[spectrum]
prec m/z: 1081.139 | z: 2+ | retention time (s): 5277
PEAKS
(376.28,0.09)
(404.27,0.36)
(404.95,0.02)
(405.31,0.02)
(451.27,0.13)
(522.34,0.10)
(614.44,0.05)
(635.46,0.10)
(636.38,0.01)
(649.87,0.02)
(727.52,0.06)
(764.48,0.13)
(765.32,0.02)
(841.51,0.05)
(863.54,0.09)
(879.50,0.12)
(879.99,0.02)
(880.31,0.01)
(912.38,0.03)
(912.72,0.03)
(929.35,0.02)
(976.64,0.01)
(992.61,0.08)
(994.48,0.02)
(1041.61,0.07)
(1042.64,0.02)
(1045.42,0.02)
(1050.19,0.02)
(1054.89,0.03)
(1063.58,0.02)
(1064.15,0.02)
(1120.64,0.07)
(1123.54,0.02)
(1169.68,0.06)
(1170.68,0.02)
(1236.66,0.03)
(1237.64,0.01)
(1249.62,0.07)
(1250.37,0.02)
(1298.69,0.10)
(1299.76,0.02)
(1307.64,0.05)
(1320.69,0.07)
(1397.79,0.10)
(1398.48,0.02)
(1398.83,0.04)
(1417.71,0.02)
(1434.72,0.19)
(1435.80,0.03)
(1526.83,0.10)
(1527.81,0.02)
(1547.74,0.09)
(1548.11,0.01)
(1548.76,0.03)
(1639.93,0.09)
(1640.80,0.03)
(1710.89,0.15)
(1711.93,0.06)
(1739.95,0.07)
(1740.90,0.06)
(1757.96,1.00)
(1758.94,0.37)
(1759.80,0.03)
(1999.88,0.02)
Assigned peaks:
  1757.96 y13+
  1758.94 y13+ M+1
  404.27 b1+
  1434.72 y10+
  1710.89 b13+
  764.48 y4+
  451.27 y1+
  879.50 y13++
  1526.83 b11+
  1298.69 b9+
  522.34 y2+
  1397.79 b10+
  635.46 y3+
  1639.93 b12+
  376.28 a1+
  1547.74 y11+
  863.54 y5+
  992.61 y6+
  1120.64 y7+
  1041.61 b7+
  1739.95 y13-H2O+
  1320.69 y9+
  1249.62 y8+
  1711.93 b13+ M+1
  1169.68 b8+
  727.52 b4+
  614.44 b3+
  841.51 b5+
  1435.80 y10+ M+1
  1640.80 b12+ M+1
  912.72 b6+
  1527.81 b11+ M+1
  1042.64 b7+ M+1
  1417.71 y10-NH3+
  765.32 y4+ M+1
  1299.76 b9+ M+1
  1170.68 b8+ M+1
  636.38 y3+ M+1
Possible peptides:
* [+304.2071]-VPLLNAEQEVELAK[+304.2071] | near certain, 99%
Molecular formula: C85[13C]14H167N19[15N]4O29 | Calculated mass: 2160.2651 Da | Intensity explained: 87% | Protein match: RNA polymerase sigma factor SigA (sigA, A0A291QGY4) | Location: 226-239 | Observed mass: 2160.263 Da | Residues the ladder does not order: P2-L3

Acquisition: Species of origin: Streptomyces formicae. Sample conditions: material: whole-cell biomass; medium: SFM agar; time: 5 days growth. Proteolysis was carried out with trypsin. Note that the data were acquired on Orbitrap Eclipse with CID fragmentation. Fragment masses are of low resolution, good to about 0.5 m/z.